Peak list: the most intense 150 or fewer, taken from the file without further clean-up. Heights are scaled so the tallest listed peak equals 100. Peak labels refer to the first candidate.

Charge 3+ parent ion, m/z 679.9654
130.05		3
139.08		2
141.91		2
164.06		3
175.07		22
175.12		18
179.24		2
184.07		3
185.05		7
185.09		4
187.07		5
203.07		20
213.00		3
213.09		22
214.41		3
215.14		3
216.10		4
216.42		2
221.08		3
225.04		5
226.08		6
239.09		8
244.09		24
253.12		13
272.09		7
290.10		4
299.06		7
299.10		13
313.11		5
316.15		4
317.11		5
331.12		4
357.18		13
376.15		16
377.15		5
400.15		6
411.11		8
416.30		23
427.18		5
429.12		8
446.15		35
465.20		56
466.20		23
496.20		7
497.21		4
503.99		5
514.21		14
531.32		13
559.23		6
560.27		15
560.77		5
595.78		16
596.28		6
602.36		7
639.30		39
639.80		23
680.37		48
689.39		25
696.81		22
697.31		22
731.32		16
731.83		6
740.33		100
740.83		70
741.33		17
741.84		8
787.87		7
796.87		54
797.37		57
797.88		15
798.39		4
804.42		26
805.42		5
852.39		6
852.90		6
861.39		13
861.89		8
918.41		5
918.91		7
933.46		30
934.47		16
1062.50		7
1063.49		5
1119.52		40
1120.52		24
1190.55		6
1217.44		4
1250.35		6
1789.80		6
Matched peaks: 175.12 y1, 416.30 y3, 531.32 y4, 602.36 y5, 689.39 y6, 804.42 y7, 933.46 y8, 1062.50 y9, 1119.52 y10, 560.27 y10++, 1190.55 y11, 595.78 y11++, 639.30 y12++, 696.81 y13++, 740.33 y14++, 796.87 y15++, 861.39 y16++, 918.41 y17++, 203.07 b2, 317.11 b3, 446.15 b4, 559.23 b5, 731.32 y14-H2O++, 787.87 y15-H2O++, 852.39 y16-H2O++, 185.05 b2-H2O, 299.10 b3-H2O, 429.12 b4-NH3, 1217.44 b12-NH3, 175.07 a2, 187.07 int. GE, 216.10 int. SAG, 226.08 int. NE-H2O, 244.09 int. NE, 272.09 int. SDS-H2O, 290.10 int. SDS, 316.15 int. LSD, 357.18 int. NEL, 560.77 y10++ M+1, 596.28 y11++ M+1, 639.80 y12++ M+1, 697.31 y13++ M+1, 731.83 y14-H2O++ M+1, 740.83 y14++ M+1, 741.33 y14++ M+2, 797.37 y15++ M+1, 797.88 y15++ M+2, 798.39 y15++ M+3, 805.42 y7 M+1, 861.89 y16++ M+1, 918.91 y17++ M+1, 934.47 y8 M+1, 1120.52 y10 M+1
Peptide call: DSNELSDSAGEEDSADLKR
Certainty: 99%
Not ruled out: none close
Modifications: none
Precursor error: -1.3 ppm
Source protein: ATPase MORC2 (MORC2, Q9Y6X9)
Location: 772-790
Protein's organism: Homo sapiens
Order not shown by the fragments: D1-S2, L17-K18

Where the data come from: The sample analysed here came from Homo sapiens. Protease: trypsin. Fragmentation used: HCD.